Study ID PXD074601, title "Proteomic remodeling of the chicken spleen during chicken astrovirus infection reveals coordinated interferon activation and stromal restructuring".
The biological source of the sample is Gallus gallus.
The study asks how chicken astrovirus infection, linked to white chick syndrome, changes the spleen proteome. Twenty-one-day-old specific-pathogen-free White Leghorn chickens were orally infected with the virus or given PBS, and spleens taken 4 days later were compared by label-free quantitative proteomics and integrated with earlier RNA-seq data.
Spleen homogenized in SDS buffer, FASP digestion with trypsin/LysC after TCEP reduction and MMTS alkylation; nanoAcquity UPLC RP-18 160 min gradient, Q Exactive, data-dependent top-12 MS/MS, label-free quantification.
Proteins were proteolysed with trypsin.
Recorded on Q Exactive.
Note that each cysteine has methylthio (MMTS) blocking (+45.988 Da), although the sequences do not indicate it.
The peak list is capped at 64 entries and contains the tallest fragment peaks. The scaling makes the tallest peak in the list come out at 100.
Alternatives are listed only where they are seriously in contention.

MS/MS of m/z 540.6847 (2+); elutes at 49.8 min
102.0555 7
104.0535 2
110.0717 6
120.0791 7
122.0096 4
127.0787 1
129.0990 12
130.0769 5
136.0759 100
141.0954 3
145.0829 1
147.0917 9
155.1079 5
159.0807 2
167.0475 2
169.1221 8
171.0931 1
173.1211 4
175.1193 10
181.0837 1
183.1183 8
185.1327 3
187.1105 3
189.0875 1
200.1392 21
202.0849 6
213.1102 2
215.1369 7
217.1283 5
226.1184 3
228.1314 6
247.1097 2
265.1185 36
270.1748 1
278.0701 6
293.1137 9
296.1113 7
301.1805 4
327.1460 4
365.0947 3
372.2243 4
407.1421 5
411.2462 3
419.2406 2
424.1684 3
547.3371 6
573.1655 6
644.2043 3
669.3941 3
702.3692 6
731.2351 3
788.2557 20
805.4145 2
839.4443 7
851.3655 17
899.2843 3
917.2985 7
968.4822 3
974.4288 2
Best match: YEGSACQCK (confidence 0.99)
Modified residues: only the fixed ones; Explained intensity: 50%; Bond coverage: 7 of 8; Neutral mass: 1079.355 Da
Annotated peaks: y2 at 296.11; y3 at 424.17; y4 at 573.17; y5 at 644.20; y6 at 731.24; y7 at 788.26; y8 at 917.30; b2 at 293.11; y3-NH3 at 407.14; y8-H2O at 899.28; a2 at 265.12; int(GSAC) at 365.09; Imm-E at 102.06; Imm-Y at 136.08